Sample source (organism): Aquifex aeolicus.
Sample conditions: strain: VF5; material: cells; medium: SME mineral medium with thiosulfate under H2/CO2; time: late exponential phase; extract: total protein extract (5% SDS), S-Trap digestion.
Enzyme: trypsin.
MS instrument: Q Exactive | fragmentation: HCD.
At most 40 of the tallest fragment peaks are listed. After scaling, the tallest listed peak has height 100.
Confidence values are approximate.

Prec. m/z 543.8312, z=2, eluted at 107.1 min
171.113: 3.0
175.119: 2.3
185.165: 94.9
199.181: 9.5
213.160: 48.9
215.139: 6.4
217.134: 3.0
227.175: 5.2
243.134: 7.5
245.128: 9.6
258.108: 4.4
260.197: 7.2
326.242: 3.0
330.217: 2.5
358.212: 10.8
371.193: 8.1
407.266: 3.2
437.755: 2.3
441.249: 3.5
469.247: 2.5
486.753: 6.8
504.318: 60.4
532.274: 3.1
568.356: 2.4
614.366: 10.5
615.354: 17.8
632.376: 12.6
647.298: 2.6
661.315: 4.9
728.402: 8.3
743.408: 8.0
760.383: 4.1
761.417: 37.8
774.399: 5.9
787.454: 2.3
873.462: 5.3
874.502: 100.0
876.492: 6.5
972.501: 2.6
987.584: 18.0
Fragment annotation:
| m/z | ion |
|---|---|
| 185.165 | a2 |
| 199.181 | int. LL-CO |
| 213.160 | b2 |
| 215.139 | int. LE-CO |
| 217.134 | int. PF-CO |
| 227.175 | int. LL |
| 243.134 | int. LE |
| 245.128 | int. PF |
| 258.108 | int. EQ |
| 260.197 | y2 |
| 326.242 | b3 |
| 358.212 | int. PFI |
| 371.193 | int. LEQ |
| 407.266 | y3 |
| 437.755 | y7²⁺ |
| 504.318 | y4 |
| 615.354 | y5-NH3 |
| 632.376 | y5 |
| 743.408 | y6-H2O |
| 761.417 | y6 |
| 874.502 | y7 |
| 987.584 | y8 |
Assignment: VLLEQPFIK (0.99)
Modified residues: none
Calculated monoisotopic mass: 1085.6485 Da
Mass error: -0.6 ppm
Bond coverage: 7 of 8
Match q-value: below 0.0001
Protein: Elongation factor Ts (tsf, O66930)
Protein positions: 252-260
Taxon: Aquifex aeolicus
Neutral mass: 1085.648 Da